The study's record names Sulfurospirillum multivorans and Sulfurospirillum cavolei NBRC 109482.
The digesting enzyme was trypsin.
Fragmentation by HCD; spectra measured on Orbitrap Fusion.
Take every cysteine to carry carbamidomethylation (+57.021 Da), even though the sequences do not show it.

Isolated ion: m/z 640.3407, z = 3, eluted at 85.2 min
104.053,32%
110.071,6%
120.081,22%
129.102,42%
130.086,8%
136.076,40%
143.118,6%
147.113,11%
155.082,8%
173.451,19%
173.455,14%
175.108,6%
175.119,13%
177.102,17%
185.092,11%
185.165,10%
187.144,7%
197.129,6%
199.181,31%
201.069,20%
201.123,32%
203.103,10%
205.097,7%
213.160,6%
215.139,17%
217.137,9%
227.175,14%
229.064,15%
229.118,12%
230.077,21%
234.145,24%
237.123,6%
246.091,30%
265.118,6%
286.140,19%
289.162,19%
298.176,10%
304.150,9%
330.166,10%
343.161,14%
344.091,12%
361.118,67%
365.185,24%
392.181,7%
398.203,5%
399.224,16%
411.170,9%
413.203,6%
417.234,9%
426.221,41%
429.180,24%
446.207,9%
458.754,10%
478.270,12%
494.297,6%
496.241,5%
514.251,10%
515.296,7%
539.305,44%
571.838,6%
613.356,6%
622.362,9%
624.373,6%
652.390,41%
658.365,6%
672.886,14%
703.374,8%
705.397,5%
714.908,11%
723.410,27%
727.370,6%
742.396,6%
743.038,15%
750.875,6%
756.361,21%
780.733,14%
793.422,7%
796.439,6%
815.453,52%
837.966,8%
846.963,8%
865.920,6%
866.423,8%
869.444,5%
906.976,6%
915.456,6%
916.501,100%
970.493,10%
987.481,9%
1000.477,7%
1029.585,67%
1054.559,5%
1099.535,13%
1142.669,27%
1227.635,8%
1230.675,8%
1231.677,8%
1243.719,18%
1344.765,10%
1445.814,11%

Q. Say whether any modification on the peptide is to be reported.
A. None to report.

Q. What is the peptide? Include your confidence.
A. MNDITTTLLTYLIHNR [0.99]

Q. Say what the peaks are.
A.
m/z 104.053: imm. M
m/z 110.071: imm. H
m/z 136.076: imm. Y
m/z 175.108: int(TT-CO)
m/z 175.119: y1
m/z 185.092: int(TT-H2O)
m/z 187.144: int(IT-CO)
m/z 197.129: int(IT-H2O)
m/z 199.181: int(LL-CO)
m/z 201.123: int(DI-CO)
m/z 203.103: int(TT)
m/z 215.139: int(IT)
m/z 227.175: int(LL)
m/z 229.064: b2-NH3
m/z 229.118: int(DI)
m/z 230.077: int(ND)
m/z 237.123: int(TY-CO)
m/z 246.091: b2
m/z 265.118: int(TY)
m/z 286.140: int(TTT-H2O)
m/z 289.162: y2
m/z 304.150: int(TTT)
m/z 330.166: int(DIT)
m/z 343.161: int(NDI)
m/z 344.091: b3-NH3
m/z 361.118: b3
m/z 417.234: int(ITTT)
m/z 426.221: y3
m/z 458.754: y7^2
m/z 515.296: y8^2
m/z 539.305: y4
m/z 571.838: y9^2
m/z 613.356: y10-H2O^2
m/z 622.362: y10^2
m/z 652.390: y5
m/z 672.886: y11^2
m/z 723.410: y12^2
m/z 815.453: y6
m/z 916.501: y7
m/z 1029.585: y8
m/z 1142.669: y9
m/z 1243.719: y10
m/z 1344.765: y11
m/z 1445.814: y12

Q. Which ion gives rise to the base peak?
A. The ion y7 accounts for m/z 916.501: the last 7 residues (TYLIHNR), charge 1+.

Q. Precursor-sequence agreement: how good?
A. The error is +1.1 ppm relative to the theoretical m/z of 640.3400.

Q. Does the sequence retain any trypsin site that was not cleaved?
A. None were missed.

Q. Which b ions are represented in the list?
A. b2 and b3.